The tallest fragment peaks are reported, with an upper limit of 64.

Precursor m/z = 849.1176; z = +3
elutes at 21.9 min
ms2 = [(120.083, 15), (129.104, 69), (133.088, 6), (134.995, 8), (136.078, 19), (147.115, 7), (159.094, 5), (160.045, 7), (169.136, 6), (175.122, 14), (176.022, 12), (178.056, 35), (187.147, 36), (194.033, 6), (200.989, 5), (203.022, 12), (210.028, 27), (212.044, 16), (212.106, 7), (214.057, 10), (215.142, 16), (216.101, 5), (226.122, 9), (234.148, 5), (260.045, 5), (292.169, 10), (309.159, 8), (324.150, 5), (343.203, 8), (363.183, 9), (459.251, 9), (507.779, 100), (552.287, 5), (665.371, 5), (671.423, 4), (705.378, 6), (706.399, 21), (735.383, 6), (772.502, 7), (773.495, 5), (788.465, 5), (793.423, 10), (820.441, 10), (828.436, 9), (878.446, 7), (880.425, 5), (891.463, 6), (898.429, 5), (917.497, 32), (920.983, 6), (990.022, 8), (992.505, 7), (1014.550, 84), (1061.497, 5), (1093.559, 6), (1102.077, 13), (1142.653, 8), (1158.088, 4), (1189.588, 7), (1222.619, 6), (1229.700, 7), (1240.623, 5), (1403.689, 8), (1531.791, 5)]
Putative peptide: TLQPQHWTTFYKPPNPTFSVR
Certainty: highly likely
Elemental formula: C120H173N31O31
Monoisotopic mass: 2544.2914 Da
Error: +15.5 ppm
Share of listed intensity explained: 59%
Bond coverage: 13 of 20
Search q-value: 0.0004
Protein: Rho GTPase-activating protein 29 (Arhgap29, Q8CGF1)
Residues: 1162-1182
Order taken from the database: T1-L2, P4-H6, P16-V20
Assignments: F immonium (120.083); Y immonium (136.078); W immonium (159.094); y(1) (175.122); a(2) (187.147); internal PN (212.106); b(2) (215.142); internal QP (226.122); internal YK (292.169); internal PPN (309.159); internal HW (324.150); b(3) (343.203); internal PQH (363.183); y(8)(2+) (459.251); y(9)(2+) (507.779); b(6) (705.378); y(6) (706.399); y(7) (820.441); b(7) (891.463); y(8) (917.497); y(15)(2+) (920.983); b(8) (992.505); y(9) (1014.550); b(9) (1093.559); y(18)(2+) (1102.077); y(10) (1142.653); b(10)-H2O (1222.619); b(10) (1240.623); b(11) (1403.689); b(12) (1531.791)

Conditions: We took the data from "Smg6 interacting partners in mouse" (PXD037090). Sample organism: Mus musculus. Adult mouse testis lysate in nondenaturing buffer; IP with anti-SMG6, anti-SMG7 or rabbit IgG on Dynabeads Protein G; washed; nanoLC (C18, 30 min gradient) Orbitrap MS with HCD data-dependent acquisition. Conditions of this sample: material: testis lysate; treatment: immunoprecipitation with anti-SMG7. Peptides were produced with trypsin as the protease. Acquired on LTQ Orbitrap Elite with HCD.